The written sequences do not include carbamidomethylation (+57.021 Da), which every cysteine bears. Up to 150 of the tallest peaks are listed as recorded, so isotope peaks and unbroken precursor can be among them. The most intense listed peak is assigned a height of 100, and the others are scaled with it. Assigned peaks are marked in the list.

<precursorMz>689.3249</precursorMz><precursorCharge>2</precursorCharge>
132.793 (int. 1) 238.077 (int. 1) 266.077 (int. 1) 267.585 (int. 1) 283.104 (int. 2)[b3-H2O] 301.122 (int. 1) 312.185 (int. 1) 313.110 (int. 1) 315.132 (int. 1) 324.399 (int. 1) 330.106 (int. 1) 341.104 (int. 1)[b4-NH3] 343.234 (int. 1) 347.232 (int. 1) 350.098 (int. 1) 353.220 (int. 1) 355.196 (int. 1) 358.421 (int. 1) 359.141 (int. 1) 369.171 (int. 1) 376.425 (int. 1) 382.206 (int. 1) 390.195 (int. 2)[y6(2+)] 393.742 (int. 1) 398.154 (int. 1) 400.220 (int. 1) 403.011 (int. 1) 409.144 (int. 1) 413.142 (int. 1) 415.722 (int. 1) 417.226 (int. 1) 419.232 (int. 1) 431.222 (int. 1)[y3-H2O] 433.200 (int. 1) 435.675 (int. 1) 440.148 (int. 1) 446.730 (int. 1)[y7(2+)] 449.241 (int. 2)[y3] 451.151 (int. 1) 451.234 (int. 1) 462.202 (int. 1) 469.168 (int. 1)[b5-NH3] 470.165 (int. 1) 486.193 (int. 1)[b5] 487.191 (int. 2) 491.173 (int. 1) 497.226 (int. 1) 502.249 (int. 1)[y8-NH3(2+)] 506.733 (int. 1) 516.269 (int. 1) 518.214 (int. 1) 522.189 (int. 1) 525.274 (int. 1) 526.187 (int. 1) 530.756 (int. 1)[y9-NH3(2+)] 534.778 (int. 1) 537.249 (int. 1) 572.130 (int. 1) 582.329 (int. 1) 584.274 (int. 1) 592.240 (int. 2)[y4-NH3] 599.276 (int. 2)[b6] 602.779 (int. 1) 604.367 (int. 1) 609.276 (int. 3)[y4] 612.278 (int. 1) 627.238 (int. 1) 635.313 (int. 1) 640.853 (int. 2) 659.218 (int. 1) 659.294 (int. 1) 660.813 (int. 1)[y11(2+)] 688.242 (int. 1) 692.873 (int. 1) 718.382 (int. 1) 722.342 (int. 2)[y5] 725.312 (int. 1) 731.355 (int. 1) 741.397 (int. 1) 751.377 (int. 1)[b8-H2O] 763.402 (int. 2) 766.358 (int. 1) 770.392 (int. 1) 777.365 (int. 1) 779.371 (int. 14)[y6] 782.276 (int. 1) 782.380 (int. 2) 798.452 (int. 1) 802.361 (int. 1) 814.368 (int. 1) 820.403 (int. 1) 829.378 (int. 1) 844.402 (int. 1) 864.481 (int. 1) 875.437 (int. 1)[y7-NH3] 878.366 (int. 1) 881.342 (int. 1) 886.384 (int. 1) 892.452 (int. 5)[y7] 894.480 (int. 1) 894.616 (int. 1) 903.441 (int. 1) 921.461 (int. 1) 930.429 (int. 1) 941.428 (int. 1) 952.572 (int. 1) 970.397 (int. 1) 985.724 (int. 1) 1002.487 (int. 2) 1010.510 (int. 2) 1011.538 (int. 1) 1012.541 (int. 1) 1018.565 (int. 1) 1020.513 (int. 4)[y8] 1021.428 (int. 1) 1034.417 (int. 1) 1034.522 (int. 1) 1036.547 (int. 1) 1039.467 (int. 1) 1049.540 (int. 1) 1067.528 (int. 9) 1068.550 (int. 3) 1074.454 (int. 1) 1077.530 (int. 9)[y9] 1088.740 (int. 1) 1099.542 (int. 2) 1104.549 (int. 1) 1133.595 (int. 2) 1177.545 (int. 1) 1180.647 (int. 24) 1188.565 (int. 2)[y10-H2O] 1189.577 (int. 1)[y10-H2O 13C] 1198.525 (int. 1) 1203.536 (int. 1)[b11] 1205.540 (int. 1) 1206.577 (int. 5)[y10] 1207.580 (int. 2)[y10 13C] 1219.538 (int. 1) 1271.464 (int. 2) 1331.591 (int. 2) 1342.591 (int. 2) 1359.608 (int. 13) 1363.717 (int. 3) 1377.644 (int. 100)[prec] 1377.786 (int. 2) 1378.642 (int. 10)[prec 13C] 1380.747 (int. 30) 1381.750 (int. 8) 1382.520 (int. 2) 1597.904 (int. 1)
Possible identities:
1. GNEGQLGLCHHR	0.99
Mods: only the fixed ones
Calculated monoisotopic mass: 1376.6368 Da
Error: -1.1 ppm
Intensity explained: 49%
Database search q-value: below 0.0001
Organism: Homo sapiens
Measured neutral mass: 1376.635 Da
Residues the ladder does not order: none

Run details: The sample under study is from Homo sapiens. Proteolytic enzyme: trypsin. Acquisition instrument: maXis.